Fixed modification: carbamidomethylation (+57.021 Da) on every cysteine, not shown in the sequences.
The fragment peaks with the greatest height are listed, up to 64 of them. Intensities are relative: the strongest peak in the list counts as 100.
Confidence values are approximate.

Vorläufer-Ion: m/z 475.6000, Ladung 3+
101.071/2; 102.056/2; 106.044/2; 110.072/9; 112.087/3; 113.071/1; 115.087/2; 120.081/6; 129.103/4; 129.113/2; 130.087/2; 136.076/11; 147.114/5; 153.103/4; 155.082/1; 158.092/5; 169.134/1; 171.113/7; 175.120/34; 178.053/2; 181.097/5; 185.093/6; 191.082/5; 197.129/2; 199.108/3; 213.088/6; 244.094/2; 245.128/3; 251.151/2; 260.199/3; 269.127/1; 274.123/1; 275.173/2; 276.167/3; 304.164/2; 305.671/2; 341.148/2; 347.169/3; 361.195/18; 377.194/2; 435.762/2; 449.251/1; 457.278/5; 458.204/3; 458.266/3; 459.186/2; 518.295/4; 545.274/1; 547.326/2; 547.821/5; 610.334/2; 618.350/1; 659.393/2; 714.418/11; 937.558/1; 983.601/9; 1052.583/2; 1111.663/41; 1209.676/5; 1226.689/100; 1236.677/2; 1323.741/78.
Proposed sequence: TPDQLRPVTLER [0.99]
Elemental formula: C61H105N19O20
Precursor error: -0.1 ppm
Share of listed intensity explained: 74%
Cleavages seen: 9 of 11
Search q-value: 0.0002
Source protein: Ribonuclease PH (rph, A0ABY3Z7U2)
Taxon: Streptomyces rimosus
Ions assigned: 175.120 (y1 +R) | 304.164 (y2 +E) | 518.295 (y4 +TL) | 714.418 (y6 +PV) | 435.762 (y7++ +R) | 983.601 (y8 +L) | 1111.663 (y9 +Q) | 1226.689 (y10 +D) | 1323.741 (y11 +P) | 199.108 (b2 +TP) | 158.092 (y1-NH3) | 547.326 (y9-H2O++) | 547.821 (y9-NH3++) | 181.097 (b2-H2O) | 171.113 (a2) | 169.134 (internal PV-CO) | 185.093 (internal PD-CO) | 197.129 (internal PV) | 213.088 (internal PD) | 244.094 (internal DQ) | 341.148 (internal PDQ) | 610.334 (internal PDQLR) | 101.071 (immonium Q) | 102.056 (immonium E) | 112.087 (immonium R-NH3) | 129.113 (immonium R)

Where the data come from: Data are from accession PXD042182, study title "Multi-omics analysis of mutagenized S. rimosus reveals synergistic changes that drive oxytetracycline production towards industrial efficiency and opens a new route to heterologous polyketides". The analysed material came from Streptomyces rimosus subsp. rimosus. Glass-bead lysis in ammonium bicarbonate, trifluoroethanol, DTT/iodoacetamide, trypsin digestion, SepPak cleanup; nanoLC C18 67 min gradient on Q Exactive Plus, data-dependent top 10 HCD; MaxQuant label-free quantification. Experimental condition: material: cells. Digest: trypsin. Processing: isotope clusters collapsed and converted to charge 1; other peaks left as measured.